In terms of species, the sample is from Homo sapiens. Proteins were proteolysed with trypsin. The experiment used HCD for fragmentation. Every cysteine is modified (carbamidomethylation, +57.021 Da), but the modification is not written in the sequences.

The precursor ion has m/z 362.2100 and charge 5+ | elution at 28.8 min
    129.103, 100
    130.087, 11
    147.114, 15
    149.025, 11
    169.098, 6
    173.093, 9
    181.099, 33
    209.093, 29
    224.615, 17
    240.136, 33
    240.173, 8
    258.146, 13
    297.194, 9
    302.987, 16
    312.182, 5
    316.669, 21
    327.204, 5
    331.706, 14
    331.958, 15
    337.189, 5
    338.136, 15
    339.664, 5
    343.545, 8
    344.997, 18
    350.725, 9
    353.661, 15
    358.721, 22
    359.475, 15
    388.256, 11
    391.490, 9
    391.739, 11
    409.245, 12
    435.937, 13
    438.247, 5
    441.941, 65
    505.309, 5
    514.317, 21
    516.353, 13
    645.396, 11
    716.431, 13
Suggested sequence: EPEKPAKPLTAEKLQK, probability 0.90
Molecular formula: C81H139N21O25; Matched intensity: 54%; Cleavages seen: 8 of 15; Protein match: Stromal membrane-associated protein 1 (SMAP1, Q8IYB5); Location: 180-195; Order taken from the database: E1-K4, P5-K7, P8-L9, L14-Q15
Identified fragments: {"129.103": "y1-18", "130.087": "y1-17", "147.114": "y1", "209.093": "b2-18", "258.146": "y2-17", "297.194": "internal KPA", "338.136": "b3-18", "358.721": "y6^2", "388.256": "y3", "409.245": "y7^2", "441.941": "y12^3", "505.309": "y9-18^2", "514.317": "y9^2", "516.353": "y4", "645.396": "y5", "716.431": "y6"}